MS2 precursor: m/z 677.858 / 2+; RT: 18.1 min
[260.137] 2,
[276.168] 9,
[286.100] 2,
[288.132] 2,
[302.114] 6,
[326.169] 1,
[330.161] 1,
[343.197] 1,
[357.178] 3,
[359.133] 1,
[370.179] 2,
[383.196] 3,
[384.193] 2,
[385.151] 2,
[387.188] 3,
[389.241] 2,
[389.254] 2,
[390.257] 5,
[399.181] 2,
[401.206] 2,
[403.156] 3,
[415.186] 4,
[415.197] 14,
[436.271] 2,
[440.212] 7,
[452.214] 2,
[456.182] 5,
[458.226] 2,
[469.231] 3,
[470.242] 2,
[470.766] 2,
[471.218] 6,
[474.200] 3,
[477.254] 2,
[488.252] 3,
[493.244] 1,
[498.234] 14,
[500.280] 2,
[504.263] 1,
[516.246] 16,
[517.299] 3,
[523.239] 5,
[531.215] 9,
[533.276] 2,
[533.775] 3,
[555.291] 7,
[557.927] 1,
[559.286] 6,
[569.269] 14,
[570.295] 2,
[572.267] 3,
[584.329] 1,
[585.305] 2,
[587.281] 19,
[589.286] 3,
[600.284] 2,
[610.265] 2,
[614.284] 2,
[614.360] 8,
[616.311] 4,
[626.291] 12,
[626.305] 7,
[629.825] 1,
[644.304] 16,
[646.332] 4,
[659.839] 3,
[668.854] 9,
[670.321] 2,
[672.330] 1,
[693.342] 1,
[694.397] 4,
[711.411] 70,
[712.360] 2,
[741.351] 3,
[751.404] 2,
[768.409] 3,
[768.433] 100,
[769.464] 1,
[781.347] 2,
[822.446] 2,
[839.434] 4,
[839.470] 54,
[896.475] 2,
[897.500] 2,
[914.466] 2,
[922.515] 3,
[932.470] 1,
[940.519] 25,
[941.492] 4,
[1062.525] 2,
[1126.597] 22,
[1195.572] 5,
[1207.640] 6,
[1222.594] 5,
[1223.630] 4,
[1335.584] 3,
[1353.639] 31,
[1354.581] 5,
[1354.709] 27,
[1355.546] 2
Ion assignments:
m/z 276.168: y2 +TR
m/z 389.254: y3 +L
m/z 614.360: y5 +PQ
m/z 711.411: y6 +P
m/z 768.433: y7 +G
m/z 839.470: y8 +A
m/z 940.519: y9 +T
m/z 470.766: y9++
m/z 1126.597: y10 +W
m/z 415.197: b3 +LDW
m/z 516.246: b4 +T
m/z 587.281: b5 +A
m/z 644.304: b6 +G
m/z 741.351: b7 +P
m/z 500.280: y4-NH3
m/z 694.397: y6-NH3
m/z 751.404: y7-NH3
m/z 822.446: y8-NH3
m/z 922.515: y9-H2O
m/z 555.291: y10-NH3++
m/z 1223.630: y11-H2O
m/z 498.234: b4-H2O
m/z 569.269: b5-H2O
m/z 626.291: b6-H2O
m/z 1062.525: b10-NH3
m/z 488.252: a4
m/z 559.286: a5
m/z 616.311: a6
m/z 668.854: precursor-H2O++
m/z 1354.709: precursor
m/z 260.137: int WT-CO
m/z 288.132: int WT
m/z 302.114: int DW
m/z 343.197: int QLT
m/z 474.200: int DWTA
Call: LDWTAGPPQLTR
Assignment confidence: 99%
Share of listed intensity explained: 70%
Cleavages seen: 8 of 11
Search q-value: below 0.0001
Protein match: Transporter, hydrophobe/amphiphile efflux-1 (HAE1) family (Amuc_0890, B2UQI8)
Location: 801-812
Protein's organism: Akkermansia muciniphila

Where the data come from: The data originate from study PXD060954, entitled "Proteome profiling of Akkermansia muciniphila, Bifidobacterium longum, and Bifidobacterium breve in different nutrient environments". The analysed material came from Akkermansia muciniphila ATCC BAA-835. The proteins underwent trypsin digestion. Spectrometer: timsTOF Pro.